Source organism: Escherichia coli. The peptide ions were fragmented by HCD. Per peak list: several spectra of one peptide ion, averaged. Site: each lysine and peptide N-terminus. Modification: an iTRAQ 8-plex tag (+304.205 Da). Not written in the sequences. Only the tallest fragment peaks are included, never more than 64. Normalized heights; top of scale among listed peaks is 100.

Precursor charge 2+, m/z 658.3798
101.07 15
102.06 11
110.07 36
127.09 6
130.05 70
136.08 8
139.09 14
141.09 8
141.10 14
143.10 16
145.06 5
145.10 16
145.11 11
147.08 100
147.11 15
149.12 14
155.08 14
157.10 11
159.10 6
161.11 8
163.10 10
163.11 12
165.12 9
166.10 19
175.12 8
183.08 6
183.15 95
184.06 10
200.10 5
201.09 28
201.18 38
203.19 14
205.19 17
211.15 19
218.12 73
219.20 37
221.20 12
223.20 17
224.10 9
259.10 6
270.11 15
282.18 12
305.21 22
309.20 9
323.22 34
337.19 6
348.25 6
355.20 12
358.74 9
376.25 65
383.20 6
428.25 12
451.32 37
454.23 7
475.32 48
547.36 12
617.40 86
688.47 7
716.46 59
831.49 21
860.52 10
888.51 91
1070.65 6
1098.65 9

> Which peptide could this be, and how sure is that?
AVAAVN[+0.9840]GPIAQ
Match confidence: 99%

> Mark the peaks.
y1 = 147.08, y2 = 218.12, y4 = 428.25, b1 = 376.25, b2 = 475.32, b4 = 617.40, b5 = 716.46, b6 = 831.49, b7 = 888.51, b9 = 1098.65, y1-NH3 = 130.05, y2-H2O = 200.10, y2-NH3 = 201.09, a1 = 348.25, a5 = 688.47, a7 = 860.52, a9 = 1070.65, int GP-CO = 127.09, int GP = 155.08, int PI-CO = 183.15, int PI = 211.15, int N[+0.9840]GP = 270.11, int PIA = 282.18, int N[+0.9840]GPI = 383.20, immonium Q = 101.07, tag ion = 305.21